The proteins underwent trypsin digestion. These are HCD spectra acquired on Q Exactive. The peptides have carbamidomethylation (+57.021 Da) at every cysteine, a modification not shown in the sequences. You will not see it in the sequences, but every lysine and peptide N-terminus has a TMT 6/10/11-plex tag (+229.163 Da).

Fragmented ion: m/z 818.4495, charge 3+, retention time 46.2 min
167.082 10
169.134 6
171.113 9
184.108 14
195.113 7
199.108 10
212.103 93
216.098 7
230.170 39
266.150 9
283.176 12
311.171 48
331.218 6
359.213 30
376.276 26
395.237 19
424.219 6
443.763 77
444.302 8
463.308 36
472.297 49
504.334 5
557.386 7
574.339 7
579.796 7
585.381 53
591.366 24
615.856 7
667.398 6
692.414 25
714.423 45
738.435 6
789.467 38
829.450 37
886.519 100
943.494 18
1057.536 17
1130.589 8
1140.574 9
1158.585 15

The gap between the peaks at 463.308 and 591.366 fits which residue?
The gap comes to 128.058. The residue that fits is glutamine (Q), residue mass 128.059.

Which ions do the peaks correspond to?
376.276 = y1 +K | 463.308 = y2 +S | 591.366 = y3 +Q | 692.414 = y4 +T | 789.467 = y5 +P | 395.237 = y5²⁺ | 886.519 = y6 +P | 443.763 = y6²⁺ | 359.213 = b1 +E | 472.297 = b2 +L | 585.381 = b3 +I | 714.423 = b4 +E | 829.450 = b5 +N(+0.98) | 943.494 = b6 +N | 1057.536 = b7 +N | 1158.585 = b8 +T | 574.339 = y3-NH3 | 1140.574 = b8-H2O | 331.218 = a1 | 444.302 = a2 | 557.386 = a3 | 1130.589 = a8 | 171.113 = int. TP-CO | 184.108 = int. PN-CO | 195.113 = int. PP | 199.108 = int. TP | 212.103 = int. PN | 216.098 = int. NT | 311.171 = int. PNV | 424.219 = int. PPTQ | 230.170 = whole tag

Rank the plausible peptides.
ELIEN(+0.98)NNTPNVVPPTQSK (prob. 0.95)

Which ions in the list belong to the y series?
y1, y2, y3, y4, y5 and y6.